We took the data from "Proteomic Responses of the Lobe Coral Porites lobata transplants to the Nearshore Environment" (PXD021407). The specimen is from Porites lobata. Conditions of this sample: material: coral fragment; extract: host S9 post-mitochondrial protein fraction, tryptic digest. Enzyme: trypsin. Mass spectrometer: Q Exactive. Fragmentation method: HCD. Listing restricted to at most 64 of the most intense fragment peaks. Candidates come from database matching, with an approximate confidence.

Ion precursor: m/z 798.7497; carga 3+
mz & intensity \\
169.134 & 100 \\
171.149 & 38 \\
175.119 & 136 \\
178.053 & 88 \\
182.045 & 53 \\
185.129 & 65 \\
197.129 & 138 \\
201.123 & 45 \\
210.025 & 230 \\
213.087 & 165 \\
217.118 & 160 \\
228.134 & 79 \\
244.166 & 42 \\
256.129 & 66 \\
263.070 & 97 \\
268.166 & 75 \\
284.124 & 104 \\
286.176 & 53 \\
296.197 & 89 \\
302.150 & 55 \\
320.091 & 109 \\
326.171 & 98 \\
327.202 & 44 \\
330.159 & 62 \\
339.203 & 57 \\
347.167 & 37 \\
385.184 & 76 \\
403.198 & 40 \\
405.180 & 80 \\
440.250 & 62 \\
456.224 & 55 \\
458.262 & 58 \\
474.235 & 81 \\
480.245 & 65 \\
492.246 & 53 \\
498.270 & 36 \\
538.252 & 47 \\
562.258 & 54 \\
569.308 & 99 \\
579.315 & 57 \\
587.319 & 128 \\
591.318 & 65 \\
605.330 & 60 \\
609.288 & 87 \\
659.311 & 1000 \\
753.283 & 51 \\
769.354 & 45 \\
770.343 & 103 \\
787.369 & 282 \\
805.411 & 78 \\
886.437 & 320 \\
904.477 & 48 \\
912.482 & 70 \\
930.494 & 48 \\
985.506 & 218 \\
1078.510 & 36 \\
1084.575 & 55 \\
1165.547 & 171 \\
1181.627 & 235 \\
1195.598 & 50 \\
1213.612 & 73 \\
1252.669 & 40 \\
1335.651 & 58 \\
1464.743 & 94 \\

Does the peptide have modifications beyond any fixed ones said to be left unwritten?
Modifications to report: none.

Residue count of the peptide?
The peptide is 23 residues long.

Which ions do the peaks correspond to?
659.311 -> y6, 886.437 -> y8, 787.369 -> y7, 1181.627 -> y11, 985.506 -> y9, 213.087 -> PD internal, 197.129 -> PV internal, 175.119 -> y1, 587.319 -> b6-18, 284.124 -> PDA internal, 770.343 -> y7-17, 169.134 -> PV-28 internal, 326.171 -> PDL internal, 1464.743 -> y14, 296.197 -> PVV internal, 609.288 -> PDLPDA internal, 228.134 -> VQ internal, 385.184 -> y7-18^2, 268.166 -> b3-18, 1213.612 -> b12, 912.482 -> b9-18, 185.129 -> b2, 480.245 -> PDAPV internal, 591.318 -> y11^2, 330.159 -> y6^2, 440.250 -> b5-18, 605.330 -> b6, 458.262 -> b5, 579.315 -> PDAPVV internal, 339.203 -> b4-18, 1084.575 -> y10, 562.258 -> y5, 286.176 -> b3, 1195.598 -> b12-18, 930.494 -> b9, 538.252 -> PDLPD internal, 769.354 -> y7-18, 327.202 -> VVQ internal, 1252.669 -> y12, 347.167 -> y3

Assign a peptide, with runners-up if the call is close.
AITATFPDLPDAPVVVQPSQGDR (confident)

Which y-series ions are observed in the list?
y1, y3, y5, y6, y7, y8, y9, y10, y11, y12 and y14.

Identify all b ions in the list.
b2, b3, b5, b6, b9 and b12.